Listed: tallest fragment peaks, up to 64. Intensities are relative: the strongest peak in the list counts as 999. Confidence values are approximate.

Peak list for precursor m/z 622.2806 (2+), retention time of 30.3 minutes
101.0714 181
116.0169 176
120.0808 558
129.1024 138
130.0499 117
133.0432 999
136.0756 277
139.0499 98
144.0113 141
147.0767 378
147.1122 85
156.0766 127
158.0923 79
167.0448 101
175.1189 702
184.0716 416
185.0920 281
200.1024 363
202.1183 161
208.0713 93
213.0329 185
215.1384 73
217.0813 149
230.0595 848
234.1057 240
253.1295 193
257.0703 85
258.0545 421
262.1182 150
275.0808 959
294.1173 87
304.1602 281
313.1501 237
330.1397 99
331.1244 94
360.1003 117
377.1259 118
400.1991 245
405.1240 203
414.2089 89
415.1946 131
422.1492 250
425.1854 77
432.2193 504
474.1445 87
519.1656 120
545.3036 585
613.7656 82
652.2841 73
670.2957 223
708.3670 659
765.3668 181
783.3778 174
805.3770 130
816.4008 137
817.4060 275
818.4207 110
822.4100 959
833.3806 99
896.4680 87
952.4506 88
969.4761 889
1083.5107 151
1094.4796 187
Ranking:
* C[Carbamidomethyl]NFNYLQER (very high)
Modifications: carbamidomethylation on C1; Elemental formula: C53H78N16O17S; Calculated mass: 1242.5452 Da; Intensity explained: 57%; Cleavages seen: 8 of 8; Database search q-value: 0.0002; Measured neutral mass: 1242.547 Da; Peptide ends: one end was not made by the enzyme; Stretches of unproven order: none
Interpreted peaks: {"Q immonium": 101.0714, "F immonium": 120.0808, "a1+": 133.0432, "Y immonium": 136.0756, "y1-NH3+": 158.0923, "y1+": 175.1189, "b2-H2O+": 257.0703, "b2-NH3+": 258.0545, "NF internal": 262.1182, "b2+": 275.0808, "y2+": 304.1602, "b3-NH3+": 405.1240, "y3-H2O+": 414.2089, "y3-NH3+": 415.1946, "b3+": 422.1492, "y3+": 432.2193, "b4-NH3+": 519.1656, "y4+": 545.3036, "precursor-NH3++": 613.7656, "y5+": 708.3670, "y6-NH3+": 805.3770, "y6+": 822.4100, "y7-NH3+": 952.4506, "y7+": 969.4761, "y8+": 1083.5107}

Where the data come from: The digesting enzyme was trypsin. Instrument: Q Exactive HF, HCD.